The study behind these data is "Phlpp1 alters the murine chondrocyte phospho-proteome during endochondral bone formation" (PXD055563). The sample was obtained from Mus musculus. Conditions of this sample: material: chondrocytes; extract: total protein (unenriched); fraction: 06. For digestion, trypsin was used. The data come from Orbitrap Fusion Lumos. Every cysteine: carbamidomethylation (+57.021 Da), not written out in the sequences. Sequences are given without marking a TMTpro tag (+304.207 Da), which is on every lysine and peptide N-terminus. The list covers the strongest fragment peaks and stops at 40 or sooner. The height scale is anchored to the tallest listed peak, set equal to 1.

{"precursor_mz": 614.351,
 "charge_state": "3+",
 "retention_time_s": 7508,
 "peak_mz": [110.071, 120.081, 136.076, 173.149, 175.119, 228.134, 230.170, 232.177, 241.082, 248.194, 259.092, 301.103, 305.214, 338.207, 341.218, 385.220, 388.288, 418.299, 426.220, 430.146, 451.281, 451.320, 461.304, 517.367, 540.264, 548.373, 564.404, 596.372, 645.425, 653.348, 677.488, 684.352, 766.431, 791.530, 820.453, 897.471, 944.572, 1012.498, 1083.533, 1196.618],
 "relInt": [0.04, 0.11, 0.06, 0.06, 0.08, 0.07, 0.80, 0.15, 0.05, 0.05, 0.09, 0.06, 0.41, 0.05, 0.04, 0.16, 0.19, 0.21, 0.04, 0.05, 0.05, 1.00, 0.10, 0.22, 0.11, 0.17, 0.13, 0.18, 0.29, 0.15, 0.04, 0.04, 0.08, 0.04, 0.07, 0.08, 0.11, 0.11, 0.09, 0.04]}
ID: LVQLADMLLNHNR, probability 0.99
Modified residues: only the fixed ones; Calculated mass: 1840.0314 Da; Matched intensity: 36%; Bonds covered: 11 of 12; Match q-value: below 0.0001
Annotation:
- Imm-H, 110.071
- y1, 175.119
- intact tag, 305.214
- int(VQL), 341.218
- b1, 418.299
- y3, 426.220
- b2, 517.367
- y4, 540.264
- b3, 645.425
- y5, 653.348
- y6, 766.431
- y7, 897.471
- b6, 944.572
- y8, 1012.498
- y9, 1083.533
- y10, 1196.618